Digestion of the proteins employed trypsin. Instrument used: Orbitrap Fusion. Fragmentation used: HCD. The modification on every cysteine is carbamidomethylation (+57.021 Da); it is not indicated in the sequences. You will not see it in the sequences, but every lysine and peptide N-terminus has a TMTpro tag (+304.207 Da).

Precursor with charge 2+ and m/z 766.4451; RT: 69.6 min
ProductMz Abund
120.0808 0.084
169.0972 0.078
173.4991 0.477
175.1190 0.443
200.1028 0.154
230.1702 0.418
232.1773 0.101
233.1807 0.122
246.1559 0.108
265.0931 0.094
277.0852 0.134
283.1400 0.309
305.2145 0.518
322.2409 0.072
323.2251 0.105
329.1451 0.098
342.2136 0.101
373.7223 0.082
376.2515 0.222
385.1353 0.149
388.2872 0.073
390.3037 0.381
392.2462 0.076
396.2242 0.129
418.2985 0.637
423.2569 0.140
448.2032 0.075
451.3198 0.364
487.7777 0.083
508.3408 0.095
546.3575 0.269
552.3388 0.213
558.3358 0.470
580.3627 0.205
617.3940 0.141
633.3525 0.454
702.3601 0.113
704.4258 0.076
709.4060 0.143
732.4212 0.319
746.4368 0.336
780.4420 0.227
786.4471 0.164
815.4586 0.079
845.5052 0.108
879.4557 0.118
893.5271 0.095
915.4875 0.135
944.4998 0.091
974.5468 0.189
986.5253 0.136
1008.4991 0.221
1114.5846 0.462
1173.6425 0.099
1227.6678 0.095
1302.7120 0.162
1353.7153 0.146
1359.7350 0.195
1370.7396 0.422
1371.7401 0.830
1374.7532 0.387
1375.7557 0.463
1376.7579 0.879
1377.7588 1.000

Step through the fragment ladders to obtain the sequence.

Neutral mass 1530.876 Da (precursor m/z 766.4451, 2+).

y ions read from the C-terminal end; the starting point is water plus a proton (19.018):
y1 175.1190: +156.1012 = R
y2 246.1559: +71.0369 = A
y? 558.3358: +312.1799 = a gap (residues unknown)
y? 786.4471: +228.1113 = tentatively D + L/I, or E + V, or M + P, order unknown
y? 915.4875: +129.0404 = E
y? 986.5253: +71.0378 = A
y? 1114.5846: +128.0593 = Q
Subtracting the last y ion from MH+: 417.30 = L/I with the terminal +304.21

Reading the b ions from the N-terminus, with a proton (1.007) as the start:
b1 418.2985: +417.2912 = L/I with the terminal +304.21
b2 546.3575: +128.0590 = Q
b3 617.3940: +71.0365 = A
b4 746.4368: +129.0428 = E
b5 845.5052: +99.0684 = V
b6 974.5468: +129.0416 = E
b8 1173.6425: +199.0957 = tentatively A + Q, order unknown
Taking water and the last b ion from MH+ leaves 340.23 = a gap (residues unknown)

Given the precursor mass, the b ion at 1173.6425 and the y ion at 246.1559 break bonds that are 113.09 apart: L/I

These steps get as far as LQAEVE<199.0957>LAR, leaving the gaps open. L = Leu or Ile.

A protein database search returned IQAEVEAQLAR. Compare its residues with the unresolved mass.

199.0957 = AQ (calculated 199.096)
The whole peptide comes to 1530.869 Da, against 1530.876 measured.

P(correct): 99%
Assignments: 175.1190 y1, 246.1559 y2, 305.2145 cleaved tag, 329.1451 internal QAE, 342.2136 y3-17, 390.3037 a1, 418.2985 b1, 546.3575 b2, 558.3358 y5, 617.3940 b3, 746.4368 b4, 786.4471 y7, 845.5052 b5, 915.4875 y8, 974.5468 b6, 986.5253 y9, 1114.5846 y10, 1173.6425 b8